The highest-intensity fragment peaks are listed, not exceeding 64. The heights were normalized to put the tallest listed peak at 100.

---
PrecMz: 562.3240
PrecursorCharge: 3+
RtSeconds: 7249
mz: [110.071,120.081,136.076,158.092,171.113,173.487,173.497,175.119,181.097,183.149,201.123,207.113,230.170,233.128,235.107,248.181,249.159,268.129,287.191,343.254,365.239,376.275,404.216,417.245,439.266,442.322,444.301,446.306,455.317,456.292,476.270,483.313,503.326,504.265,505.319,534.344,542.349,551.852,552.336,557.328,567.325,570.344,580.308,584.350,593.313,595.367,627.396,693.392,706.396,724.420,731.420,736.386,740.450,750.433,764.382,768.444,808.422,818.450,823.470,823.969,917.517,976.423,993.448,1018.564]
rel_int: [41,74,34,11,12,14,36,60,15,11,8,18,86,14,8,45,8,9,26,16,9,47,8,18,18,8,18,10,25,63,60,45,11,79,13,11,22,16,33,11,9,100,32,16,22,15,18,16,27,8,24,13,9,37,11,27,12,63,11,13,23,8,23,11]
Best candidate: [+229.1629]-GPVSPTVSFQPLAR (prob. 99%)
Modified residues: a TMT 6/10/11-plex tag on the N-terminus | Explained intensity: 52% | Protein: Mitochondrial antiviral-signaling protein (G8HUY6) | Species: Sus scrofa | Precursor neutral mass: 1683.950 Da | Order not fixed by the main ion series: P2-V3, P11-A13
Fragment matches:
* 570.34 = b4
* 230.17 = intact tag
* 120.08 = F immonium
* 818.45 = y7
* 456.29 = y4
* 175.12 = y1
* 483.31 = b3
* 750.43 = b6-H2O
* 552.34 = b4-H2O
* 768.44 = b6
* 287.19 = b1
* 455.32 = a3
* 731.42 = y6
* 917.52 = y8
* 593.31 = y11-NH3(2+)
* 542.35 = a4
* 207.11 = int(SF-CO)
* 439.27 = y4-NH3
* 584.35 = y5
* 1018.56 = y9
* 158.09 = y1-NH3
* 740.45 = a6
* 567.33 = y5-NH3
* 201.12 = int(TV)
* 235.11 = int(SF)

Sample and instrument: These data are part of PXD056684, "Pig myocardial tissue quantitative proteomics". Sample source (organism): Sus scrofa domesticus. Conditions of this sample: strain: Large White; material: myocardial tissue. Digestion of the proteins employed trypsin. Instrument used: Orbitrap Fusion. Fragmentation used: HCD.